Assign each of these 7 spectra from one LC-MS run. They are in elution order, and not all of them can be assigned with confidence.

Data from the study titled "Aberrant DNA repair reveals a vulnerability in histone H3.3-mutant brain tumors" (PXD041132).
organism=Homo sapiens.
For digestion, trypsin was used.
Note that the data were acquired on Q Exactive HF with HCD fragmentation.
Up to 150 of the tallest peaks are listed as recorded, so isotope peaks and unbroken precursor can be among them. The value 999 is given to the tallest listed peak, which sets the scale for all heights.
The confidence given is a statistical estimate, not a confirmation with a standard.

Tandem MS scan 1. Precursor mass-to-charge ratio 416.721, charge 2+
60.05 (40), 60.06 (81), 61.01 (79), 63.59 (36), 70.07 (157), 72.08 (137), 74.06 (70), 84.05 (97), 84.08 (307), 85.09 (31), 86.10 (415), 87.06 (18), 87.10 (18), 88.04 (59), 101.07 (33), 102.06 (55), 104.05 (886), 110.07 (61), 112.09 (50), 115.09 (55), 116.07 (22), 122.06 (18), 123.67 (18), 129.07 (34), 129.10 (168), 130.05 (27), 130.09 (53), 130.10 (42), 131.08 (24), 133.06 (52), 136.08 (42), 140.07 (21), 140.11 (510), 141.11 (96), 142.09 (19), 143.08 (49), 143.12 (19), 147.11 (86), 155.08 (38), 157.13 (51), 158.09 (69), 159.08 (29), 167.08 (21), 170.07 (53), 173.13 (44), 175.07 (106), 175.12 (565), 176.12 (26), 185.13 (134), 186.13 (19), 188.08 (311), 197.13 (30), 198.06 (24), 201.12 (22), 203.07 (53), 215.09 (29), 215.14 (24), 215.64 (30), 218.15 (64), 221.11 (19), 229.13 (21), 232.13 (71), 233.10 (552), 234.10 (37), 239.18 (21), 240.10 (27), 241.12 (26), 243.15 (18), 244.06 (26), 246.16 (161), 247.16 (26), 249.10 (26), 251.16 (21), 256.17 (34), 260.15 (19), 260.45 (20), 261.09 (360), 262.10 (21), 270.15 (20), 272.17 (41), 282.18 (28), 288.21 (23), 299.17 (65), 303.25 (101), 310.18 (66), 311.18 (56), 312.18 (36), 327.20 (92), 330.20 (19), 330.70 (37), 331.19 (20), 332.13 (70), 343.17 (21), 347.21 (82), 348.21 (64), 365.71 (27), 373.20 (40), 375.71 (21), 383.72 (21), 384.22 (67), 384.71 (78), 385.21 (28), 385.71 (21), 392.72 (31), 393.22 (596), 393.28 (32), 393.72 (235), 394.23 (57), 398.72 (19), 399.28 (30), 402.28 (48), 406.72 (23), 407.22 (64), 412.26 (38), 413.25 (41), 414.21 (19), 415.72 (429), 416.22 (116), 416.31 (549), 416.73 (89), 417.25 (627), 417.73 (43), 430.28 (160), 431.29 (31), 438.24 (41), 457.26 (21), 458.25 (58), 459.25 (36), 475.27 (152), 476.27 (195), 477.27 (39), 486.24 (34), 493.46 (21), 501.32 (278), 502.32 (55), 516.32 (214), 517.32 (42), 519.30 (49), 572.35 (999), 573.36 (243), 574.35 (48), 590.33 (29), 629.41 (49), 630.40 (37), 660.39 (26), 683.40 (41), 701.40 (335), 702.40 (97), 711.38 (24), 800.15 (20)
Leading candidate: MEAAK(+56.03)AR (confidence 90%)
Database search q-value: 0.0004
What each peak is: 572.35 [y5+]; 104.05 [imm(M)]; 175.12 [y1+]; 233.10 [a2+]; 261.09 [b2+]; 701.40 [y6+]; 501.32 [y4+]; 573.36 [y5+ 13C]; 246.16 [y2+]; 430.28 [y3+]; 84.05 [imm(E-H2O)]; 702.40 [y6+ 13C]; 327.20 [internal-AAK(+56.03)]; 416.73 [prec++]; 332.13 [b3+]; 158.09 [y1-NH3+]; 102.06 [imm(E)]; 115.09 [internal-AA-CO]; 502.32 [y4+ 13C]; 112.09 [imm(R-NH3)]; 143.08 [internal-AA]; 413.25 [y3-NH3+]; 234.10 [a2+ 13C]; 256.17 [internal-AK(+56.03)]; 176.12 [y1+ 13C]; 247.16 [y2+ 13C]; 262.10 [b2+ 13C]; 229.13 [y2-NH3+]; 251.16 [y4++]

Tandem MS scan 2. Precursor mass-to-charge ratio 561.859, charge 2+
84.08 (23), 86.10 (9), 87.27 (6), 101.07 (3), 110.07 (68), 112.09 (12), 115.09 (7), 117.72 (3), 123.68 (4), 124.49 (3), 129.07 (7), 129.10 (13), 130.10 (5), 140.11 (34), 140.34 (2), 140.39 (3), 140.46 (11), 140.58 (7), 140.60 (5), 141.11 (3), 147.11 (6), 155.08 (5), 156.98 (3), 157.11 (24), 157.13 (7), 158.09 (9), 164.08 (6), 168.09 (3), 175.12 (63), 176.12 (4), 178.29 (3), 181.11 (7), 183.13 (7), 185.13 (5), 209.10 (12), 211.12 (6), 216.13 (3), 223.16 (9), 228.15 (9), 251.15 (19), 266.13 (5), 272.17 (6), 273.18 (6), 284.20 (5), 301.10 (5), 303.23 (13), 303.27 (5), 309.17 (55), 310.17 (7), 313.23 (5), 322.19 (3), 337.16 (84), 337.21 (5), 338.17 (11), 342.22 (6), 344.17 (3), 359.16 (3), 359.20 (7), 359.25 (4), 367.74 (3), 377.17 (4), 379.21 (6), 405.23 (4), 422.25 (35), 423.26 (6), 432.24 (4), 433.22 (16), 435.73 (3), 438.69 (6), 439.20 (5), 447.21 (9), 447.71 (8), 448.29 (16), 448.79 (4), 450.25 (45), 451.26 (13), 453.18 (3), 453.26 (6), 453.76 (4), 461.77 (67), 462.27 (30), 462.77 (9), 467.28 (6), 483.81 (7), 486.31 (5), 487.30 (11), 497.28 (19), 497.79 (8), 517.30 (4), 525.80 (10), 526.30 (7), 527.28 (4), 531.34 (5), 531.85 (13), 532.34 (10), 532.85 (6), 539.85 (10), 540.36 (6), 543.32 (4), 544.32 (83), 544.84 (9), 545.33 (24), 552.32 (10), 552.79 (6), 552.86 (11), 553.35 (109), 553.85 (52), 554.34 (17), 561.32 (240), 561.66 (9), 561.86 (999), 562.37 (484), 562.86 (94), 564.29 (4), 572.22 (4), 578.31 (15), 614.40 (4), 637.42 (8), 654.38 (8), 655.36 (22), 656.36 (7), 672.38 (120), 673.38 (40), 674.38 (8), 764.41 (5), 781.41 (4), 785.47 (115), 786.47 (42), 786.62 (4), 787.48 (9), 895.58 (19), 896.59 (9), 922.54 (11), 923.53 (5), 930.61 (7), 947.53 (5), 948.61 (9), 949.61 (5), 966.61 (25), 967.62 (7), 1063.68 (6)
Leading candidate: RAPK(+56.03)KPLTR (confidence 55%); else RAPKK(+56.03)PLTR (confidence 10%)
What each peak is, assuming the first: 561.86 [prec++]; 562.37 [prec++ 13C]; 553.35 [prec-NH3++]; 562.86 [prec++ 13C2]; 175.12 [y1+]; 553.85 [prec-NH3++ 13C]; 966.61 [y8+]; 157.11 [y1-H2O+]; 84.08 [imm(K-NH3)]; 895.58 [y7+]; 448.29 [y7++]; 112.09 [imm(R-NH3)]; 552.86 [prec-H2O++]; 896.59 [y7+ 13C]; 948.61 [b8+]; 86.10 [imm(L/I)]; 158.09 [y1-NH3+]; 228.15 [b2+]; 637.42 [b5+]; 483.81 [y8++]; 967.62 [y8+ 13C]; 211.12 [b2-NH3+]; 486.31 [y4+]; 949.61 [b8+ 13C]; 176.12 [y1+ 13C]; 448.79 [y7++ 13C]; 614.40 [y5+]; 367.74 [b6++]

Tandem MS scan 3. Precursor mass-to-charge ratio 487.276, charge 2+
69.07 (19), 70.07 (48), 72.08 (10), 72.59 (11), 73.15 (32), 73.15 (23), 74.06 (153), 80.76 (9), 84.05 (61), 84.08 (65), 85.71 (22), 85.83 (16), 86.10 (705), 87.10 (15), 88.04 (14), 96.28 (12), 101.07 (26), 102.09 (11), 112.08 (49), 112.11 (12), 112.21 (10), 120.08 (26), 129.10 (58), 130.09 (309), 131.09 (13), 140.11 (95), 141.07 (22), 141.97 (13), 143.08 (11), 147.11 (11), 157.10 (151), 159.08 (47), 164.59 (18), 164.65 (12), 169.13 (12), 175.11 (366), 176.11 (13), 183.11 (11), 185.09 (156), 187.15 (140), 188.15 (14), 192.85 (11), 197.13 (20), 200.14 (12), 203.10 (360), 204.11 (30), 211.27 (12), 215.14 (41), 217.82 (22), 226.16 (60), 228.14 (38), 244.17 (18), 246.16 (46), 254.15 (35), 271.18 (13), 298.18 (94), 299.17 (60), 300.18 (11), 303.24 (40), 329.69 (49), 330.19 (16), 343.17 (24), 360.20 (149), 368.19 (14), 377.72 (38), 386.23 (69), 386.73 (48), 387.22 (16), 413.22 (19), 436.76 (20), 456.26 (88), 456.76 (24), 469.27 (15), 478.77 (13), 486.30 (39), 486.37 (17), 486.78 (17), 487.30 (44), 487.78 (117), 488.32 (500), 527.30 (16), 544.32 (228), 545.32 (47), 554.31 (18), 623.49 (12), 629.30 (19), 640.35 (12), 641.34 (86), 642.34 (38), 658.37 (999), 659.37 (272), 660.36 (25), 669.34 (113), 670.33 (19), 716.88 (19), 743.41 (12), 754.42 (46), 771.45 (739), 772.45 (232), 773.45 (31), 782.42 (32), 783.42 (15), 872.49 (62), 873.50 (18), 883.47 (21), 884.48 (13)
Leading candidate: TTINK(+56.03)NAR (confidence 90%)
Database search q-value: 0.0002
What each peak is: 658.37 [y5+]; 771.45 [y6+]; 86.10 [imm(L/I)]; 175.11 [a2+]; 203.10 [b2+]; 659.37 [y5+ 13C]; 772.45 [y6+ 13C]; 544.32 [y4+]; 185.09 [b2-H2O+]; 74.06 [a1+]; 360.20 [y3+]; 187.15 [internal-TI-CO]; 298.18 [b3-H2O+]; 641.34 [y5-NH3+]; 386.23 [y6++]; 872.49 [y7+]; 299.17 [internal-NK(+56.03)]; 329.69 [y5++]; 386.73 [y6++ 13C]; 545.32 [y4+ 13C]; 246.16 [y2+]; 754.42 [y6-NH3+]; 215.14 [internal-TI]; 228.14 [internal-IN]; 377.72 [y6-NH3++]; 642.34 [y5-NH3+ 13C]; 782.42 [b7-NH3+]; 773.45 [y6+ 13C2]; 204.11 [b2+ 13C]; 343.17 [y3-NH3+]; 436.76 [y7++]; 197.13 [internal-TI-H2O]; 413.22 [internal-NK(+56.03)N]; 873.50 [y7+ 13C]; 330.19 [y5++ 13C]; 527.30 [y4-NH3+]; 783.42 [b7-NH3+ 13C]; 87.10 [imm(L/I) 13C]; 188.15 [internal-TI-CO 13C]; 271.18 [internal-NK(+56.03)-CO]; 176.11 [a2+ 13C]; 200.14 [internal-IN-CO]; 300.18 [internal-NK(+56.03) 13C]

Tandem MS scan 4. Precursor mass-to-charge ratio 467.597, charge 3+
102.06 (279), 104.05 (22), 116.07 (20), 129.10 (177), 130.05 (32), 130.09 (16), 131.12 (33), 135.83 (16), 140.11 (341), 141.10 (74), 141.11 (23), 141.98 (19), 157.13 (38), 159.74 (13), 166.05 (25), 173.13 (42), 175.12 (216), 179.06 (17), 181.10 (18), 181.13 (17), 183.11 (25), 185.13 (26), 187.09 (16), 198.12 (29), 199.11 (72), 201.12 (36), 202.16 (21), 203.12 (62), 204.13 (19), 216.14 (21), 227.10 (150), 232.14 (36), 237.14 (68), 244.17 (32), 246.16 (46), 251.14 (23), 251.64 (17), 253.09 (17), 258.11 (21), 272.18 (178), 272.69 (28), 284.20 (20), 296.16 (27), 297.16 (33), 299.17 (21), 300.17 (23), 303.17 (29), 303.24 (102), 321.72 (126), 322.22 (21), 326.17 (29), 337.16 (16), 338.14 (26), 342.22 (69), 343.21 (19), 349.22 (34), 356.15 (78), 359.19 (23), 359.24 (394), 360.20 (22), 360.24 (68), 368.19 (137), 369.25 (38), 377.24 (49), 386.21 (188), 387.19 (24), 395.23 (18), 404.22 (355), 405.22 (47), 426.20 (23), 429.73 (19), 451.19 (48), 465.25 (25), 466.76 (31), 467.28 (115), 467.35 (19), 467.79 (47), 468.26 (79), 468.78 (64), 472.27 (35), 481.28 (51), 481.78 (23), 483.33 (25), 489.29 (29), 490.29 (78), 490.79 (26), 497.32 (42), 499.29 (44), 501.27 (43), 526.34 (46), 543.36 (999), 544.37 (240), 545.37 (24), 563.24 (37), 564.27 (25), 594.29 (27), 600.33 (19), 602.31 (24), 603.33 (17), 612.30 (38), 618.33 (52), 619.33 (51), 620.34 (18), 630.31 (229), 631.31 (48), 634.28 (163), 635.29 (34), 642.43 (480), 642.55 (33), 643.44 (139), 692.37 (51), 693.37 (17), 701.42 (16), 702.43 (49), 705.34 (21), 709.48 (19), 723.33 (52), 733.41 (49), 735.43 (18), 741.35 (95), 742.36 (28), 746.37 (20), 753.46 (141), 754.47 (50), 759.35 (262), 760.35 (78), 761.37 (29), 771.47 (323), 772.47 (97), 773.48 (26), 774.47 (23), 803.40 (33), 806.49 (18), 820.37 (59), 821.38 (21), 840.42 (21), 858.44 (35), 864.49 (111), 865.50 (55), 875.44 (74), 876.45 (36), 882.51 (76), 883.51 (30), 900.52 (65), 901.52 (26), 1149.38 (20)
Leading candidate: SVASREEVAIK(+56.03)R (confidence 90%)
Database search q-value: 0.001
What each peak is: 543.36 [y4+]; 642.43 [y5+]; 359.24 [y2+]; 771.47 [y6+]; 102.06 [imm(E)]; 759.35 [b7+]; 544.37 [y4+ 13C]; 175.12 [y1+]; 272.18 [y4++]; 753.46 [y6-H2O+]; 643.44 [y5+ 13C]; 321.72 [y5++]; 772.47 [y6+ 13C]; 741.35 [b7-H2O+]; 760.35 [b7+ 13C]; 882.51 [y7-H2O+]; 342.22 [y2-NH3+]; 360.24 [y2+ 13C]; 900.52 [y7+]; 754.47 [y6-H2O+ 13C]; 377.24 [y6-H2O++]; 526.34 [y4-NH3+]; 157.13 [internal-AI-CO]; 369.25 [internal-AIK(+56.03)]; 858.44 [b8+]; 883.51 [y7-H2O+ 13C]; 742.36 [b7-H2O+ 13C]; 272.69 [y4++ 13C]; 773.48 [y6+ 13C2]; 185.13 [internal-AI]; 901.52 [y7+ 13C]; 545.37 [y4+ 13C2]; 774.47 [y6+ 13C3]; 840.42 [b8-H2O+]; 322.22 [y5++ 13C]; 284.20 [internal-VAI]

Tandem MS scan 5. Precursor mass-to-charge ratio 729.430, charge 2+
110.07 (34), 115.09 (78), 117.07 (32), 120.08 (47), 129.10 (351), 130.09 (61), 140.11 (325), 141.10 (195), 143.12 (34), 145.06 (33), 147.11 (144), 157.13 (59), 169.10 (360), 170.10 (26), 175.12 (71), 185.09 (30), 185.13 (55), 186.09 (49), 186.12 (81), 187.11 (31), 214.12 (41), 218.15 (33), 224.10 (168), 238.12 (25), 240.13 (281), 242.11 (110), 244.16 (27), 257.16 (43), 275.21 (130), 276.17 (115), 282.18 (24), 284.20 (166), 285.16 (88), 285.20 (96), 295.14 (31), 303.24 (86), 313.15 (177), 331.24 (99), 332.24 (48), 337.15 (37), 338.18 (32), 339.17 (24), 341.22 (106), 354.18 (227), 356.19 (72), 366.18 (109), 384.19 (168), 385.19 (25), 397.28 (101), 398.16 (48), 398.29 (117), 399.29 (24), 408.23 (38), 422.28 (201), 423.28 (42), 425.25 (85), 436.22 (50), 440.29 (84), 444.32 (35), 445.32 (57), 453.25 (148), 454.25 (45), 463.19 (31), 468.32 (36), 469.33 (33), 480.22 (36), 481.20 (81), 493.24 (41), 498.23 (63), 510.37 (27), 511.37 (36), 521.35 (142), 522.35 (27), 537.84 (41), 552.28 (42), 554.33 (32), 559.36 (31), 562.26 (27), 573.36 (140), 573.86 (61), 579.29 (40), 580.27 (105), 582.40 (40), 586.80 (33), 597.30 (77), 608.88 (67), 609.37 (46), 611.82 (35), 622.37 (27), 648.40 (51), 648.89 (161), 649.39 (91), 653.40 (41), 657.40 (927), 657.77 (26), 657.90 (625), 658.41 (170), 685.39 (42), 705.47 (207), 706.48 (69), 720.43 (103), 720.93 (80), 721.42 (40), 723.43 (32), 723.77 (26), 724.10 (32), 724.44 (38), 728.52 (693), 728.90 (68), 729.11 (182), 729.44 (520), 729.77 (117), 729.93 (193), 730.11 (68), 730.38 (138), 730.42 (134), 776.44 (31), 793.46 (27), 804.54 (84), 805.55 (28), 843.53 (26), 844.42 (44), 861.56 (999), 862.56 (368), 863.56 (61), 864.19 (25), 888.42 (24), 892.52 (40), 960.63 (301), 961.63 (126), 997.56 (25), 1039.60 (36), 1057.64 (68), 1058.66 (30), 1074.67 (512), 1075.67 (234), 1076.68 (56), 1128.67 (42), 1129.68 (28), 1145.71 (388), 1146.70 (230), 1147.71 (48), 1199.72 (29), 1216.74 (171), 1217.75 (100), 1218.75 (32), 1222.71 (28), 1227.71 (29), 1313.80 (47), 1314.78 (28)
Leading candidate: GSPAANVGVK(+56.03)VFKK (confidence 90%)
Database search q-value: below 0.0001
What each peak is: 861.56 [y7+]; 657.40 [y12++]; 657.90 [y12++ 13C]; 1074.67 [y9+]; 1145.71 [y10+]; 862.56 [y7+ 13C]; 169.10 [internal-PA]; 129.10 [y1-H2O+]; 960.63 [y8+]; 240.13 [internal-PAA]; 1075.67 [y9+ 13C]; 1146.70 [y10+ 13C]; 354.18 [internal-PAAN]; 705.47 [y5+]; 422.28 [y3+]; 141.10 [internal-PA-CO]; 313.15 [b4+]; 1216.74 [y11+]; 658.41 [y12++ 13C2]; 384.19 [b5+]; 224.10 [b3-H2O+]; 284.20 [internal-VK(+56.03)]; 648.89 [y12-NH3++]; 453.25 [internal-PAANV]; 147.11 [y1+]; 521.35 [y4+]; 573.36 [y10++]; 275.21 [y2+]; 961.63 [y8+ 13C]; 276.17 [internal-FK]; 242.11 [b3+]; 366.18 [b5-H2O+]; 341.22 [internal-GVK(+56.03)]; 580.27 [b7-NH3+]; 720.43 [prec-H2O++]; 1217.75 [y11+ 13C]; 649.39 [y12-NH3++ 13C]; 804.54 [y6+]; 440.29 [internal-VGVK(+56.03)]; 481.20 [b6-NH3+]; 720.93 [prec-H2O++ 13C]; 597.30 [b7+]; 356.19 [a5+]; 706.48 [y5+ 13C]; 1057.64 [y9-NH3+]; 608.88 [y11++]; 498.23 [b6+]; 573.86 [y10++ 13C]; 863.56 [y7+ 13C2]; 130.09 [y1-NH3+]; 1076.68 [y9+ 13C2]; 186.09 [internal-AN]; 1147.71 [y10+ 13C2]; 120.08 [imm(F)]; 1313.80 [y12+]; 454.25 [internal-PAANV 13C]; 423.28 [y3+ 13C]; 1128.67 [y10-NH3+]; 537.84 [y9++]; 214.12 [a3+]; 579.29 [b7-H2O+]; 480.22 [b6-H2O+]; 145.06 [b2+]; 1218.75 [y11+ 13C2]; 117.07 [a2+]; 295.14 [b4-H2O+]; 559.36 [internal-K(+56.03)VFK]; 185.09 [internal-SP]; 1199.72 [y11-NH3+]; 1129.68 [y10-NH3+ 13C]; 522.35 [y4+ 13C]; 170.10 [internal-PA 13C]; 385.19 [b5+ 13C]

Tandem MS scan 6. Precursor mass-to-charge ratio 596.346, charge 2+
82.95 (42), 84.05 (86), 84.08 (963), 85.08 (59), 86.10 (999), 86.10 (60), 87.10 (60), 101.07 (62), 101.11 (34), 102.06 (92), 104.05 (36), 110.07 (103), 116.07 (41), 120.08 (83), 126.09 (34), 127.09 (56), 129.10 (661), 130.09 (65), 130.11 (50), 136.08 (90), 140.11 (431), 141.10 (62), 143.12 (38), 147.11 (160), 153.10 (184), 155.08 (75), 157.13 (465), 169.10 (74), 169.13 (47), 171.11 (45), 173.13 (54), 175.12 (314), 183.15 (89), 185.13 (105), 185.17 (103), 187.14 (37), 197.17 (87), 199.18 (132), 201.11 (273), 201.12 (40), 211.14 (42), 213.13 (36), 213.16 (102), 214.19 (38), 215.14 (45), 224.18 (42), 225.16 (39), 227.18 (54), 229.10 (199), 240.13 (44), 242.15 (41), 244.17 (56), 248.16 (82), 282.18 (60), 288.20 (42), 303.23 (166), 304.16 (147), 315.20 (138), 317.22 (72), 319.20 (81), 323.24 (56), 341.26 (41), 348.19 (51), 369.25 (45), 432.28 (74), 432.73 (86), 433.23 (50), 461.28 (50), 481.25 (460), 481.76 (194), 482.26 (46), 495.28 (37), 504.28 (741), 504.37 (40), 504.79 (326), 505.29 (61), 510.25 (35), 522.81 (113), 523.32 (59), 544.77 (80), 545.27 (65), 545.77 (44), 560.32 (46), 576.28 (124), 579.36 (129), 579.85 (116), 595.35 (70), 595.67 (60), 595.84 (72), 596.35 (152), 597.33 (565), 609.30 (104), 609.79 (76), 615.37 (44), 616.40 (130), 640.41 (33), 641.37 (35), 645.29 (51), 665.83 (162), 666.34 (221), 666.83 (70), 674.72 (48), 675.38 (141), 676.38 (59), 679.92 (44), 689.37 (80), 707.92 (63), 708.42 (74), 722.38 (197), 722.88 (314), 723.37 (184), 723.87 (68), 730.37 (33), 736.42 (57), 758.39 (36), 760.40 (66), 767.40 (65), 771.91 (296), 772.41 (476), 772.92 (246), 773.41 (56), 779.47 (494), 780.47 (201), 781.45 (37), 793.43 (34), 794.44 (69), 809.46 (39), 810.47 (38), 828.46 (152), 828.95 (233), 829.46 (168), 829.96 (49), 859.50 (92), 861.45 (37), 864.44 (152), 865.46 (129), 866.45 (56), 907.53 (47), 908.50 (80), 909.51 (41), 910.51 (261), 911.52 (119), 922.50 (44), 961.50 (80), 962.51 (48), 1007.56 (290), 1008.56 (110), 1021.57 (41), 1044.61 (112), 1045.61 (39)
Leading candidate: AIPMYK(+56.03)IATK (confidence 90%)
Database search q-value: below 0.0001
What each peak is: 86.10 [imm(L/I)]; 84.08 [imm(K-NH3)]; 504.28 [y8++]; 129.10 [y1-H2O+]; 779.47 [y6+]; 157.13 [a2+]; 504.79 [y8++ 13C]; 1007.56 [y8+]; 910.51 [y7+]; 780.47 [y6+ 13C]; 147.11 [y1+]; 616.40 [y5+]; 576.28 [b5+]; 911.52 [y7+ 13C]; 1008.56 [y8+ 13C]; 185.13 [b2+]; 136.08 [imm(Y)]; 248.16 [y2+]; 319.20 [y3+]; 689.37 [internal-PMYK(+56.03)I]; 432.28 [y4+]; 760.40 [b6+]; 130.09 [y1-NH3+]; 505.29 [y8++ 13C2]; 87.10 [imm(L/I) 13C]; 282.18 [b3+]; 85.08 [imm(K-NH3) 13C]; 461.28 [internal-YK(+56.03)I]; 130.11 [y1-H2O+ 13C]; 495.28 [y8-H2O++]; 104.05 [imm(M)]; 101.11 [imm(K)]

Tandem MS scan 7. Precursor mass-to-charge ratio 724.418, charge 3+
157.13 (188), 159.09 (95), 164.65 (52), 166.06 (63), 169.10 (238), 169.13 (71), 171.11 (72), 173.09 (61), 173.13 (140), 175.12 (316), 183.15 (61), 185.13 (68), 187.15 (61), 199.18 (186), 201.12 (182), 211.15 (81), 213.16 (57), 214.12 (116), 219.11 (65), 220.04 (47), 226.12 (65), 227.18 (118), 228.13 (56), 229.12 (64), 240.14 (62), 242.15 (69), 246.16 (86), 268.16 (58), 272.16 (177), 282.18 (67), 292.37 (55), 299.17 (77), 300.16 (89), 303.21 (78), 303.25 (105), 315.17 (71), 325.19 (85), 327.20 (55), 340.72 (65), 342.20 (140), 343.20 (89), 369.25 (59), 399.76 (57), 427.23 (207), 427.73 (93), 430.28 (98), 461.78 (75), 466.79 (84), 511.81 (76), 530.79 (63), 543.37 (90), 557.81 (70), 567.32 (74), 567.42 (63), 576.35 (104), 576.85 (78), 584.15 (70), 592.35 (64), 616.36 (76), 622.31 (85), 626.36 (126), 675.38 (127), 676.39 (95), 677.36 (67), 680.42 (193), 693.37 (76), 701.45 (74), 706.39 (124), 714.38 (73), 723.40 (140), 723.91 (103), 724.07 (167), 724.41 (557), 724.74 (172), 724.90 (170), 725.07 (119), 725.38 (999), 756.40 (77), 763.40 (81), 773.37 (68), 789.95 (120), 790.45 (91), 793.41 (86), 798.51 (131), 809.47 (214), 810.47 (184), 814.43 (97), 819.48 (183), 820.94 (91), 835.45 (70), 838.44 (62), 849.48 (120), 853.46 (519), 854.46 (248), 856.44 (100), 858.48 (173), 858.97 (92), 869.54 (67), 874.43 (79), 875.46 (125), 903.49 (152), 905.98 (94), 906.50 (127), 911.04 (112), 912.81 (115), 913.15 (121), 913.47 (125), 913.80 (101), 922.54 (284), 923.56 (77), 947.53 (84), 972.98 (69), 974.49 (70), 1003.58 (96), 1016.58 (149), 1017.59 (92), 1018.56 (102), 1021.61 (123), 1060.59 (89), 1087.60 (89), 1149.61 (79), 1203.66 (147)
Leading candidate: LIDLHTNVATAVLEHIK(+56.03)AR isolated at M+1 (confidence 90%)
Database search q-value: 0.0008
What each peak is: 175.12 [y1+]; 922.54 [y7+]; 809.47 [y6+]; 680.42 [y5+]; 199.18 [a2+]; 810.47 [y6+ 13C]; 858.48 [y15++]; 342.20 [b3+]; 675.38 [b6-H2O+]; 906.50 [b8+]; 1021.61 [y8+]; 849.48 [y15-H2O++]; 789.95 [y14++]; 227.18 [b2+]; 430.28 [y3+]; 814.43 [b15++]; 790.45 [y14++ 13C]; 543.37 [y4+]; 1060.59 [b10-H2O+]; 246.16 [y2+]; 1149.61 [b11+]; 923.56 [y7+ 13C]; 461.78 [y7++]; 315.17 [internal-TNV]; 340.72 [y5++]; 592.35 [b5+]; 530.79 [b10-H2O++]